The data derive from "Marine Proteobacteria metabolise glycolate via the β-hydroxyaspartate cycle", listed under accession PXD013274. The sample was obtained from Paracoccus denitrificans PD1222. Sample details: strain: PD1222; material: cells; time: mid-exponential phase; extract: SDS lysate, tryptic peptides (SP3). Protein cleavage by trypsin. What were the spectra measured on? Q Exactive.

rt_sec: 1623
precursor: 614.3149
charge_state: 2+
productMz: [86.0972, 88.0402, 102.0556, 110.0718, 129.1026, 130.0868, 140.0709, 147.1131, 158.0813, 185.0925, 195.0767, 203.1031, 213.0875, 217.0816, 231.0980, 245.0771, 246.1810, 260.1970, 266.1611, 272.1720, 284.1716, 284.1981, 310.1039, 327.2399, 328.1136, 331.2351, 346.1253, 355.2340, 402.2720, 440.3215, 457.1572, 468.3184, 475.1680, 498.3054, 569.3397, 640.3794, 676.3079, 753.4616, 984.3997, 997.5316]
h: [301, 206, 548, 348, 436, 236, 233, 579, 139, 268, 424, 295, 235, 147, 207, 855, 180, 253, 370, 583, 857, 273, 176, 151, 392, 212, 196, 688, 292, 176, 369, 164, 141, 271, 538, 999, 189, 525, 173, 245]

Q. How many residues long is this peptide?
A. A total of 11 residues.

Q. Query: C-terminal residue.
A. Lysine [K].

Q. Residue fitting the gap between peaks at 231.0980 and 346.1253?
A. Here the gap is 115.0273, a match for aspartate (D) with its residue mass of 115.0269.

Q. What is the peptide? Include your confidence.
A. ETDELAATIHK [99%]

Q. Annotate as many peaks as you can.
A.
86.10: Imm-L/I
88.04: Imm-D
102.06: a1
110.07: Imm-H
129.10: y1-H2O
130.09: y1-NH3
147.11: y1
203.10: a2
213.09: b2-H2O
217.08: int TD
231.10: b2
245.08: int DE
266.16: y2-H2O
284.17: y2
328.11: b3-H2O
346.13: b3
457.16: b4-H2O
475.17: b4
498.31: y4
569.34: y5
640.38: y6
753.46: y7
997.53: y9

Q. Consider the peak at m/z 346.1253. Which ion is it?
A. The ion at m/z 346.1253 is b3, corresponding to the first 3 residues (ETD), charge 1+.

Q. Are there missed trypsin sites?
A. Missed sites: 0.

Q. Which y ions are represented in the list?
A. y1, y2, y4, y5, y6, y7 and y9.

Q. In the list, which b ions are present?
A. b2, b3 and b4.